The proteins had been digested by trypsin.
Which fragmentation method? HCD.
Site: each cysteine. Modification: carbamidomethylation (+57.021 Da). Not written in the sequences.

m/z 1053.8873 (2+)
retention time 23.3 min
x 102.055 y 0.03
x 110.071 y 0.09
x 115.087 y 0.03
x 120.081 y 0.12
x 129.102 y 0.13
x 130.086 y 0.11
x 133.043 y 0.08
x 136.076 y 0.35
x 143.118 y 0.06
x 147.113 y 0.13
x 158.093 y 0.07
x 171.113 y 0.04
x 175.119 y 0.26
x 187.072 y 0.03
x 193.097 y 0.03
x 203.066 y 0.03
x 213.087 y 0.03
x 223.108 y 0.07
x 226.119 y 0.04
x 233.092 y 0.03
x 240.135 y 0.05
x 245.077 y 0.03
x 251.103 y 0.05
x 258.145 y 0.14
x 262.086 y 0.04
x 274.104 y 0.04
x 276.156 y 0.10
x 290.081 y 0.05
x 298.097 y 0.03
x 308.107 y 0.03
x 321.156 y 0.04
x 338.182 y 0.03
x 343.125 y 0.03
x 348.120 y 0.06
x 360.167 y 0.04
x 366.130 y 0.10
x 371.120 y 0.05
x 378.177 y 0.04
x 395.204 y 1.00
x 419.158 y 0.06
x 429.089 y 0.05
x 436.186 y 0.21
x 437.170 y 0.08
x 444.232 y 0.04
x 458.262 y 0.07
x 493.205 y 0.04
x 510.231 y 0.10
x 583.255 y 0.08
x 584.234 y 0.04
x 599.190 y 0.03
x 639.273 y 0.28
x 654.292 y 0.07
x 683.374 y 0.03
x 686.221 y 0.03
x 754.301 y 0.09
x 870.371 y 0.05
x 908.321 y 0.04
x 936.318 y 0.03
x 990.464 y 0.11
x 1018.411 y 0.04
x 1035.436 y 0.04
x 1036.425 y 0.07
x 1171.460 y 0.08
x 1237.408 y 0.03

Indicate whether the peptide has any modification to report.
Affirmative: deamidation on Q13.

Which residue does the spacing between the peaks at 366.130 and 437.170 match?
The separation is 71.040, consistent with alanine (A) at residue mass 71.037.

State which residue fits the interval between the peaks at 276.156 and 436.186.
Delta = 160.030; match: cysteine (C) with carbamidomethylation (residue mass 160.031).

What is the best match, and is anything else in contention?
#1 YSDASDCHGEDSQ(deam)AFCEK [confident]

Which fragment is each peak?
147.113 y1 +K | 276.156 y2 +E | 436.186 y3 +C | 583.255 y4 +F | 654.292 y5 +A | 870.371 y7 +SQ(deam) | 1171.460 y10 +GED | 251.103 b2 +YS | 366.130 b3 +D | 437.170 b4 +A | 936.318 b8 | 1237.408 b11 +GED | 129.102 y1-H2O | 130.086 y1-NH3 | 258.145 y2-H2O | 233.092 b2-H2O | 348.120 b3-H2O | 419.158 b4-H2O | 223.108 a2 | 908.321 a8 | 274.104 internal SDA | 102.055 immonium E | 110.071 immonium H | 120.081 immonium F | 133.043 immonium C(cam) | 136.076 immonium Y

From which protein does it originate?
Alpha-2-macroglobulin (A2M, P01023), residues 272 to 289.